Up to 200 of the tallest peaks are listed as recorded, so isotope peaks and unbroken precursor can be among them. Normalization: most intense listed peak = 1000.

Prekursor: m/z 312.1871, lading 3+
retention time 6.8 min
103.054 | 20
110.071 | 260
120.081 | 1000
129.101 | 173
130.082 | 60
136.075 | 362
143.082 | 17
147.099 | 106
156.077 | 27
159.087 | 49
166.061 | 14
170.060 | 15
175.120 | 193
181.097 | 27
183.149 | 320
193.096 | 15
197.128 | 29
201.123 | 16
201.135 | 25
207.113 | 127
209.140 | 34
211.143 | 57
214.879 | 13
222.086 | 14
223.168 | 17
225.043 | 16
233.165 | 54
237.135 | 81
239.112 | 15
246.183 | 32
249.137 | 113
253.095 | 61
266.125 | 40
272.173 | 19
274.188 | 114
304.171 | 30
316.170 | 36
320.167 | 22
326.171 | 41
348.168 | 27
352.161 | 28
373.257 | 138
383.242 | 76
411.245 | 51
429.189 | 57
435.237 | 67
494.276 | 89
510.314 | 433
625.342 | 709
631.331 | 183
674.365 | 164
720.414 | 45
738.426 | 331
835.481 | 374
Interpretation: VPIDHVVR [0.99]
Chemical formula: C42H71N13O11; Error: -0.1 ppm; Share of listed intensity explained: 51%; Neutral mass: 933.539 Da; Stretches of unproven order: none
Explained peaks:
y1: 175.120
y2: 274.188
y3: 373.257
y4: 510.314
y5: 625.342
y6: 738.426
y7: 835.481
b2: 197.128
y5-H2O++: 304.171
y6-H2O: 720.414
int(PI-CO): 183.149
int(HV-CO): 209.140
int(PI): 211.143
int(HV): 237.135
int(DH): 253.095
int(PID): 326.171
int(DHV): 352.161
imm H: 110.071

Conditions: Proteolysis was carried out with trypsin.